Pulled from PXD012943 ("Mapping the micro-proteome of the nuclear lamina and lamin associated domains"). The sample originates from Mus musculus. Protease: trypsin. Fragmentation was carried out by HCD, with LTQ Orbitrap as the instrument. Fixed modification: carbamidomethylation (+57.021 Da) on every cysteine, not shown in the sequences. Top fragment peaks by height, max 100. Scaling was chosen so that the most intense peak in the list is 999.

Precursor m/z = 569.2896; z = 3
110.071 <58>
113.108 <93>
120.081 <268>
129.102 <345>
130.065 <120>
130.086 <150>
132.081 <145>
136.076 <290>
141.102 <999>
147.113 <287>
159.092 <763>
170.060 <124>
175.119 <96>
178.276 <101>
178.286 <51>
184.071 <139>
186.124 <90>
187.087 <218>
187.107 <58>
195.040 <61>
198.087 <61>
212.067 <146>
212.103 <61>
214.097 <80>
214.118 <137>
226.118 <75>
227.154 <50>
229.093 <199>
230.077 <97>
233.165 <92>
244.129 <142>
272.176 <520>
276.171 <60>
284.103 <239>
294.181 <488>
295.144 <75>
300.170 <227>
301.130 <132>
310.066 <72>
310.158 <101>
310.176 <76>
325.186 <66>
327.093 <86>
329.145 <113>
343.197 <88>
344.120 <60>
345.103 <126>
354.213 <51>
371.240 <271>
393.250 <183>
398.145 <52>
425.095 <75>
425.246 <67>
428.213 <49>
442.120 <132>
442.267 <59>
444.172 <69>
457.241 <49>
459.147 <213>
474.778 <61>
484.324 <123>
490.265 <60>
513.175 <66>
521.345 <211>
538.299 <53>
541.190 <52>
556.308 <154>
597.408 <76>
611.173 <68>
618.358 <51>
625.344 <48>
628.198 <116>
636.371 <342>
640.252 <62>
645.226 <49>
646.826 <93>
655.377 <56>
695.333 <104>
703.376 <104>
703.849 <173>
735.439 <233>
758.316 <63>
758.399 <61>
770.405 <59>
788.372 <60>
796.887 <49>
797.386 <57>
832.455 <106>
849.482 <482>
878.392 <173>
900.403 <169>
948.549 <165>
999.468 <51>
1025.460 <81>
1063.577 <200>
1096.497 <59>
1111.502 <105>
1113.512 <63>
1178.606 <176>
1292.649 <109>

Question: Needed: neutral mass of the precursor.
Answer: With 1.00728 as the proton mass, (m/z − 1.00728) × 3 = 1704.847 Da.

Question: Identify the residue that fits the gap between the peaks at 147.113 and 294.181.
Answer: The match is phenylalanine (F): gap 147.068, residue mass 147.068.

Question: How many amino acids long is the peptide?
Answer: Its length is 14 residues.

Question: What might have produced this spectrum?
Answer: IWNNDDVNVDKVFK (confident, 99%)

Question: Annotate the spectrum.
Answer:
147.113 y1 +K
294.181 y2 +F
393.250 y3 +V
521.345 y4 +K
636.371 y5 +D
735.439 y6 +V
849.482 y7 +N
425.246 y7++
948.549 y8 +V
474.778 y8++
1063.577 y9 +D
1178.606 y10 +D
1292.649 y11 +N
646.826 y11++
703.849 y12++ +N
796.887 y13++ +W
300.170 b2 +IW
758.316 b6
129.102 y1-H2O
130.086 y1-NH3
276.171 y2-H2O
618.358 y5-H2O
310.176 y5-NH3++
832.455 y7-NH3
695.333 y12-NH3++
788.372 y13-NH3++
272.176 a2
186.124 int. VN-CO
214.118 int. VN
229.093 int. NN
230.077 int. ND
244.129 int. DK
301.130 int. WN
329.145 int. DVN
343.197 int. VDK
344.120 int. NND
345.103 int. NDD
428.213 int. DVNV
442.267 int. VDKV
444.172 int. NDDV
457.241 int. NVDK
459.147 int. NNDD
490.265 int. DKVF
120.081 immonium F
159.092 immonium W
797.386 y13++ isotope
Looks chimeric with: FINHLCDPNIIPVR (3+), giving y1 175.119, y3 371.240, y4 484.324, y5 597.408, b5 625.344, b7 900.403, b9 1111.502